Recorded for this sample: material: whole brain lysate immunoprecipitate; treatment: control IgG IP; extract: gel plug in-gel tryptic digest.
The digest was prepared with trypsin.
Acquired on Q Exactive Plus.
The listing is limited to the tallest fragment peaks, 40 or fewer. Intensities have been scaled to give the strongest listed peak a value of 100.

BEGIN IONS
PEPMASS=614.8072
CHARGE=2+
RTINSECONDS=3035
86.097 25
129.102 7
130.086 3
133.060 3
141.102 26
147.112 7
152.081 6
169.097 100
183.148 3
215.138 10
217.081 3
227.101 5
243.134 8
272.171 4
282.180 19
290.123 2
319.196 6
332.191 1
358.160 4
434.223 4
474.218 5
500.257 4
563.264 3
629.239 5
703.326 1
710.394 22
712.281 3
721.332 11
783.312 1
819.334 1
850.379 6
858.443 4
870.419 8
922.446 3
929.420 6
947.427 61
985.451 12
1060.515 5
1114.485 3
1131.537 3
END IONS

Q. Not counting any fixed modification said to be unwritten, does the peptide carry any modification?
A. No modification to report.

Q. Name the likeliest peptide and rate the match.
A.
- PALPEGTEDTAK: confident, 99%

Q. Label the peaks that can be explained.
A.
86.097  L/I immonium
129.102  y1-18
130.086  y1-17
141.102  a2
147.112  y1
169.097  b2
217.081  DT internal
227.101  PE internal
282.180  b3
319.196  y3
434.223  y4
474.218  y9(2+)
563.264  y5
629.239  PEGTED internal
703.326  y7-18
721.332  y7
850.379  y8
929.420  y9-18
947.427  y9
1060.515  y10